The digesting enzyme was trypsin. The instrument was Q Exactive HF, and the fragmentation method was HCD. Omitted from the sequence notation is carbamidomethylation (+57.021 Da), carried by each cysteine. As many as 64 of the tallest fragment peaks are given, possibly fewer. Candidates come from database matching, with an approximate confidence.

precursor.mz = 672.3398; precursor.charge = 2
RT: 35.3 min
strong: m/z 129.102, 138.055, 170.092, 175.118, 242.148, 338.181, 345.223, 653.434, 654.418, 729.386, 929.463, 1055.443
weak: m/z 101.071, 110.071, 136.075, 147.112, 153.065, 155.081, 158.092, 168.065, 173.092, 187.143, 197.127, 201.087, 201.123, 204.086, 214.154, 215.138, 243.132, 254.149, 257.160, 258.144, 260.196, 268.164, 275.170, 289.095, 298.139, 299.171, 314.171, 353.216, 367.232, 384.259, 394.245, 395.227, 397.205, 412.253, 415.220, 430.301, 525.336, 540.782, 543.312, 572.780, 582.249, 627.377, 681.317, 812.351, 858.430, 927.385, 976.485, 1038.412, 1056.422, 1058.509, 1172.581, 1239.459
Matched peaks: 175.118 is y1 | 345.223 is y3 | 729.386 is y7 | 858.430 is y8 | 929.463 is y9 | 1058.509 is y10 | 173.092 is b2 | 415.220 is b4 | 158.092 is y1-NH3 | 155.081 is b2-H2O | 268.164 is b3-H2O | 397.205 is b4-H2O | 298.139 is int AEP | 314.171 is int LEA
Plausible peptides:
1. ATLEAEPATDGLR	0.90
Calculated mass: 1342.6729 Da
Matched intensity: 29%
Backbone bonds with an ion: 7 of 12
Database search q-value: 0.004
Residues whose order the peaks leave open: A1-T2, P7-D10, G11-L12